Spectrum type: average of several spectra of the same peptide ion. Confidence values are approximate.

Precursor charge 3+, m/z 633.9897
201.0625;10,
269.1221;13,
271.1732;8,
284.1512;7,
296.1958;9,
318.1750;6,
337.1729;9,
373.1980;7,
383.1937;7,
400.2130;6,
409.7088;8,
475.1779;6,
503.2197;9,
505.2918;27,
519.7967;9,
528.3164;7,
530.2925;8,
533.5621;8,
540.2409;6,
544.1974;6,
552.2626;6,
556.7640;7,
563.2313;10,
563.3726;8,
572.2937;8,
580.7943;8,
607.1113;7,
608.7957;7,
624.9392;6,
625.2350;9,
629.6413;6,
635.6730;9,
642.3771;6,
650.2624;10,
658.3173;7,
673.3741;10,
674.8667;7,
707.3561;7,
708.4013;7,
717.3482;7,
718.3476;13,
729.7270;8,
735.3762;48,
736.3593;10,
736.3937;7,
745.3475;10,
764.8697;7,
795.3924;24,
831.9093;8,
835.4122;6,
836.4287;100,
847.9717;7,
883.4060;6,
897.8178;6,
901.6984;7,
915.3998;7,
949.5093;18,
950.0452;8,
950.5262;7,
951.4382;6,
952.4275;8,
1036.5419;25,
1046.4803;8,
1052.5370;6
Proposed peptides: {"STIASQFESITTEITSGK": "fairly confident"}
Modifications: none
Elemental formula: C81H134N20O32
Monoisotopic mass: 1898.9473 Da
Cleavages seen: 5 of 17
Matched peaks:
mz,ion
373.1980,b4+
400.2130,int(IASQ)
409.7088,y8-H2O++
505.2918,y5+
717.3482,b7-H2O+
836.4287,y8+
949.5093,y9+
950.5262,y9+ isotope
951.4382,b9+
1036.5419,y10+

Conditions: Sample origin: Zea mays. Note that fragmentation was by CID.